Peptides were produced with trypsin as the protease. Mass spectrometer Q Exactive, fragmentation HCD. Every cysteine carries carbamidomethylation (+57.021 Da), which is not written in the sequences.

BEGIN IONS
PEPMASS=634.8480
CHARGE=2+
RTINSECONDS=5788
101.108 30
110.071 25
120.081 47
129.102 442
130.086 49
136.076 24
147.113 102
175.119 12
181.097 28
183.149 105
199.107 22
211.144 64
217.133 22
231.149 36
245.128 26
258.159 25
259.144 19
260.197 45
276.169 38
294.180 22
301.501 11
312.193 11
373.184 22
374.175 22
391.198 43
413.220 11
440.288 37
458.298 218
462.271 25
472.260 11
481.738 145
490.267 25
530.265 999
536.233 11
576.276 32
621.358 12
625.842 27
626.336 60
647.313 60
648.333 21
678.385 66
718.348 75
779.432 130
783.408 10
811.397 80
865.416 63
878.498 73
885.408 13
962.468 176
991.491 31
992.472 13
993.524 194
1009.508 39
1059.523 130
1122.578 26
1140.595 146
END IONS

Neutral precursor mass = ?
Multiplying (m/z − 1.00728) by 2 gives a neutral mass of 1267.681 Da.

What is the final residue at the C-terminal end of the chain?
Lysine (K).

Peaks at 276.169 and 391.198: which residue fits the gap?
With a residue mass of 115.027, aspartate (D) matches the gap of 115.029.

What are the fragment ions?
- 147.11: y1 +K
- 260.20: y2 +L
- 458.30: y4 +PT
- 621.36: y5 +Y
- 678.39: y6 +G
- 779.43: y7 +T
- 878.50: y8 +V
- 993.52: y9 +D
- 1140.60: y10 +F
- 276.17: b2 +KF
- 391.20: b3 +D
- 490.27: b4 +V
- 648.33: b6 +TG
- 811.40: b7 +Y
- 1009.51: b9 +PT
- 1122.58: b10 +L
- 129.10: y1-H2O
- 130.09: y1-NH3
- 440.29: y4-H2O
- 258.16: b2-H2O
- 259.14: b2-NH3
- 373.18: b3-H2O
- 374.18: b3-NH3
- 472.26: b4-H2O
- 991.49: b9-H2O
- 992.47: b9-NH3
- 101.11: a1
- 462.27: a4
- 783.41: a7
- 625.84: prec-H2O^2
- 626.34: prec-NH3^2
- 294.18: internal-PTL-H2O
- 312.19: internal-PTL
- 120.08: immonium F
- 136.08: immonium Y

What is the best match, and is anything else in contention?
KFDVTGYPTLK - 99%

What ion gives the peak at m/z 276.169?
The peak at m/z 276.169 is the ion b2, which here means the first 2 residues (KF), charge 1+.

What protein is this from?
Protein disulfide-isomerase A4 (PDIA4, A0A8V0XTG7, Gallus gallus), residues 242 to 252 (other genes whose proteins hold it: 1).

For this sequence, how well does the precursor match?
+0.2 ppm, based on a calculated m/z of 634.8479.